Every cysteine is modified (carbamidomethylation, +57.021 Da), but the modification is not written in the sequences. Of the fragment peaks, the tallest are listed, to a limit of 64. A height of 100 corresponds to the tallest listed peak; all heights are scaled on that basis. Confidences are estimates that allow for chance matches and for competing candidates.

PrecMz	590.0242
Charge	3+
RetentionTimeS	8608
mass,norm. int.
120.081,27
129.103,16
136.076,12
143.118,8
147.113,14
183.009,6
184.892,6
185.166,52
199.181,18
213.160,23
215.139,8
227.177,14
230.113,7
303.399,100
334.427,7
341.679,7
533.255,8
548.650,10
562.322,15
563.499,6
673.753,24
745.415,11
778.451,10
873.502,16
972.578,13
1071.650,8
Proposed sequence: VLLLEEVVKVIQEEK, 0.99
Modified residues: none; Chemical formula: C81H142N18O25; Protein match: (S)-3-amino-2-methylpropionate transaminase (Gabat, Q8MYV0); Stretches of unproven order: V1-L2, L3-E6, V10-I11, Q12-E14
Assignments: 147.11 [y1], 533.26 [y4], 745.42 [y6], 873.50 [y7], 972.58 [y8], 1071.65 [y9], 778.45 [y13^2+], 213.16 [b2], 129.10 [y1-18], 185.17 [a2]

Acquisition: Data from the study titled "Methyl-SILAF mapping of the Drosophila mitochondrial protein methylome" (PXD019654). Source organism: Drosophila melanogaster. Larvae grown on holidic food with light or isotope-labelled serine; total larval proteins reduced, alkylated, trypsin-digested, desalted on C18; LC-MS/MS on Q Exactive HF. The sample was digested using trypsin. The method of fragmentation was HCD.